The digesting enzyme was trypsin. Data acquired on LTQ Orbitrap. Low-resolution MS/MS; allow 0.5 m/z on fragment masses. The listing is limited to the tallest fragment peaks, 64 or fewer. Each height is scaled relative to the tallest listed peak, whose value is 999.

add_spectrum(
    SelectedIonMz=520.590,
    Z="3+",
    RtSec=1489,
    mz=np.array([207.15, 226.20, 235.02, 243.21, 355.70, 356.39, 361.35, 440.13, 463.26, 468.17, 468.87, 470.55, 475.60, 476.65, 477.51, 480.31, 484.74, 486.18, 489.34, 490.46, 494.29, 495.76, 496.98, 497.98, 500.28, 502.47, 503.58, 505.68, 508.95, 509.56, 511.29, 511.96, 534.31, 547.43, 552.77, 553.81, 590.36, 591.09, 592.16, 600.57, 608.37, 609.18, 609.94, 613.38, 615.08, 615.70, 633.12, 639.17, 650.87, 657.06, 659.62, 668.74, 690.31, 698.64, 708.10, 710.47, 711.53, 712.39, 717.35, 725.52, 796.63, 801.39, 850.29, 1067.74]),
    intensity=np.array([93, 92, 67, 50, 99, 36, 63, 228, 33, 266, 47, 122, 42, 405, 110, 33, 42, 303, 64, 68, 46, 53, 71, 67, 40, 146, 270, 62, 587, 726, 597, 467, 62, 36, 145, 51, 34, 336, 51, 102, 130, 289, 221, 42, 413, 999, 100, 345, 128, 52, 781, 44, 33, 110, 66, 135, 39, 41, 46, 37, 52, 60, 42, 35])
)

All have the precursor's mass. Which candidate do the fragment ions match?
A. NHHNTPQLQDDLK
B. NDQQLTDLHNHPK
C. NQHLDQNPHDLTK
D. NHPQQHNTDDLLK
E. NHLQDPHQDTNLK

The peptide is NQHLDQNPHDLTK (C). Matching b and y ions: 3 for A, 3 for B, 14 for C, 2 for D and 8 for E.

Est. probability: 99%
Fragment annotation:
b2-NH3: 226.20
b2: 243.21
y6^2: 355.70
y3: 361.35
y11^3: 440.13
y8^2 or y4: 476.65
b5-H2O: 590.36
y10^2: 591.09
b10^2: 600.57
b5: 608.37
y5: 613.38
b11^2: 657.06
y11^2: 659.62
b12-H2O^2: 698.64
y6: 710.47
y6 13C: 711.53